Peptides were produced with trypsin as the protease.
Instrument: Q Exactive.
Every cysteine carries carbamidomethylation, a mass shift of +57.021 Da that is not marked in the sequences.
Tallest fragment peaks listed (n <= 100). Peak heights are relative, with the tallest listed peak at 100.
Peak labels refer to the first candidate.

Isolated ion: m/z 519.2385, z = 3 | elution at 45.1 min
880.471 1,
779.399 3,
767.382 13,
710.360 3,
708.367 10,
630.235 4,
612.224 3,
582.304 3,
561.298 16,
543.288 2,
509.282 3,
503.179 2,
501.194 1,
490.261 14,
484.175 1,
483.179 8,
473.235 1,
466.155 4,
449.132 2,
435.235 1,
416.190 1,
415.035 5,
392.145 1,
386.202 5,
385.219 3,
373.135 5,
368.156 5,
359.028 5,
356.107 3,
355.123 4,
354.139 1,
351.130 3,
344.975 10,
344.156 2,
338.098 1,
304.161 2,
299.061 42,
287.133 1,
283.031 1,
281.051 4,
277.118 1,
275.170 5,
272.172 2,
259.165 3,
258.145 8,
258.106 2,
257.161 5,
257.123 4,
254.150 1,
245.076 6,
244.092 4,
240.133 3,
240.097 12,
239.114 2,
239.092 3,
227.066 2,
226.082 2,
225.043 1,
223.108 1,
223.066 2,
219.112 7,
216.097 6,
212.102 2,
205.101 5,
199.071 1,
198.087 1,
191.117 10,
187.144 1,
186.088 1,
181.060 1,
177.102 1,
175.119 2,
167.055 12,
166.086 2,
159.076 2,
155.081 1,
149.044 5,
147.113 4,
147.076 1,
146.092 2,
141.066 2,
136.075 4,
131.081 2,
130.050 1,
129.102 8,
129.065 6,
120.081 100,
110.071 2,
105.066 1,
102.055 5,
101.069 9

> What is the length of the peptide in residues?
The peptide has 13 residues.

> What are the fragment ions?
147.11 y1 +K, 275.17 y2 +Q, 490.26 y4 +SQ, 561.30 y5 +A, 708.37 y6 +F, 779.40 y7 +A, 258.11 b2 +EQ, 501.19 b4 +QD, 630.24 b5 +E, 129.10 y1-H2O, 257.16 y2-H2O, 258.15 y2-NH3, 385.22 y3-H2O, 386.20 y3-NH3, 473.24 y4-NH3, 543.29 y5-H2O, 240.10 b2-H2O, 368.16 b3-H2O, 483.18 b4-H2O, 612.22 b5-H2O, 102.06 a1, 131.08 int AS-CO, 141.07 int AS-H2O, 159.08 int AS, 191.12 int FA-CO, 198.09 int SQ-H2O, 216.10 int SQ, 219.11 int FA, 227.07 int DE-H2O, 244.09 int QD, 245.08 int DE, 257.12 int QQ, 277.12 int EF, 287.13 int ASQ, 344.16 int SQQ, 355.12 int QDE-H2O, 373.14 int QDE, 392.15 int DEF, 101.07 immonium Q, 120.08 immonium F

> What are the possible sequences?
EQQDEFAFASQQK (confidence 98%)

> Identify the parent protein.
Acetyl-CoA C-acetyltransferase (HMPREF9195_01621, A0AA87TEM2, Treponema medium), residues 176 to 188.

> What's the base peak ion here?
It is immonium F at m/z 120.081: the immonium ion of phenylalanine.